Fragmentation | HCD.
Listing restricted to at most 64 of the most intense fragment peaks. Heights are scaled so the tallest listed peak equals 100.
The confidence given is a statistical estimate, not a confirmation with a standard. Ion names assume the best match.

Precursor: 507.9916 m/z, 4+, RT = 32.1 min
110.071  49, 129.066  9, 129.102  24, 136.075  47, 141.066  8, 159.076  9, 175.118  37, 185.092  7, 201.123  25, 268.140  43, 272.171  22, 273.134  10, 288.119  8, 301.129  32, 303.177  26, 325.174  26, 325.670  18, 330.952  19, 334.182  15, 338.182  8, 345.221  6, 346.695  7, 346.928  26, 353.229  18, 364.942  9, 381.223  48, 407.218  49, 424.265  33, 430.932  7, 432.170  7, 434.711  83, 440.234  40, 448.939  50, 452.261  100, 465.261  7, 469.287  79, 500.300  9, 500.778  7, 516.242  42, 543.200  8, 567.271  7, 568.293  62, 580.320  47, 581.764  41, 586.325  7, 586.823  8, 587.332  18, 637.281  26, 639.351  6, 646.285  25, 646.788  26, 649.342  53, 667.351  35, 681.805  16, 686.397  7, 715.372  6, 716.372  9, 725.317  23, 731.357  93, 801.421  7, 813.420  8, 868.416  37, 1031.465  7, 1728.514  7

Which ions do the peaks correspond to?
175.118 -> y1 | 303.177 -> y2 | 440.234 -> y3 | 568.293 -> y4 | 731.357 -> y5 | 868.416 -> y6 | 434.711 -> y6(2+) | 516.242 -> y7(2+) | 581.764 -> y8(2+) | 646.285 -> y9(2+) | 681.805 -> y10(2+) | 725.317 -> y11(2+) | 268.140 -> b2 | 381.223 -> b3 | 452.261 -> b4 | 580.320 -> b5 | 667.351 -> b6 | 334.182 -> b6(2+) | 637.281 -> y9-H2O(2+) | 649.342 -> b6-H2O | 325.174 -> b6-H2O(2+) | 325.670 -> b6-NH3(2+) | 353.229 -> a3 | 424.265 -> a4 | 141.066 -> internal-SA-H2O | 159.076 -> internal-SA | 273.134 -> internal-YH-CO | 288.119 -> internal-SAE | 301.129 -> internal-YH | 432.170 -> internal-MYH | 469.287 -> internal-RLAQ | 110.071 -> imm. H | 136.075 -> imm. Y | 646.788 -> y9(2+) M+1

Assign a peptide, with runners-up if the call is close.
[Gln->pyro-Glu]-QRLAQSAEMYHYQHQR
Confidence: confident
Not ruled out: none